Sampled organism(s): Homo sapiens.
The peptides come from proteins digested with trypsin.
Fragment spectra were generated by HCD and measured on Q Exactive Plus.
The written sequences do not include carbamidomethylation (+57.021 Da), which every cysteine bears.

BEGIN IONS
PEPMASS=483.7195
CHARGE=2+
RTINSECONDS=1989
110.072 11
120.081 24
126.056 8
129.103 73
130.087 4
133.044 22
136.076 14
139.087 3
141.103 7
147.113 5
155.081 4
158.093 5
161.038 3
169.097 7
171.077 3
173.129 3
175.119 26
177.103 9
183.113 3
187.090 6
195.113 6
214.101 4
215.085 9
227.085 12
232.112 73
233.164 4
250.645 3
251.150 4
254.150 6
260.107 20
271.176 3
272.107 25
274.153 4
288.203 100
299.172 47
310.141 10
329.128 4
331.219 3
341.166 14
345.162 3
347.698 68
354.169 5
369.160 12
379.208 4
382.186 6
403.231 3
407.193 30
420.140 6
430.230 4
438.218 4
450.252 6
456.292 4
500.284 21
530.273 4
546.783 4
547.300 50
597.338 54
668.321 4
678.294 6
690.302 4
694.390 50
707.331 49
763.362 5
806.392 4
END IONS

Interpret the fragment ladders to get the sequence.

Precursor record: m/z 483.7195 | charge 2+ | neutral mass 965.424 Da.

For the y series, read from the C-terminus and start from water plus a proton (19.018):
y1 175.119: +156.101 = R
y3 379.208: +204.089 = possibly F + G
y4 450.252: +71.044 = A
y5 547.300: +97.048 = P
y6 707.331: +160.031 = C(+57.02)
y7 806.392: +99.061 = V
From the end of the y ladder to the whole peptide (MH+): 160.04 = C(+57.02)

b ions in order from the N-terminus, measured from a proton (1.007):
b2 260.107: +259.100 = possibly C(+57.02) + V, or M + Q
b3 420.140: +160.033 = C(+57.02)

Putting the steps together: CVCPA<204.089>R. This is not a full sequence.

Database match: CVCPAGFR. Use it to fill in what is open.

Gap 204.089 -> GF (204.090)
Total: 965.421 Da calculated, 965.424 Da from the precursor.

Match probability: 99%
Peak labels:
| m/z | ion |
|---|---|
| 232.112 | a2 |
| 547.300 | y5 |
| 707.331 | y6 |
| 175.119 | y1 |
| 120.081 | immonium F |
| 133.044 | a1 |
| 260.107 | b2 |
| 450.252 | y4 |
| 420.140 | b3 |
| 158.093 | y1-NH3 |
| 354.169 | y6++ |
| 274.153 | y5++ |
| 806.392 | y7 |
| 329.128 | internal-CPA |
| 530.273 | y5-NH3 |
| 690.302 | y6-NH3 |
| 379.208 | y3 |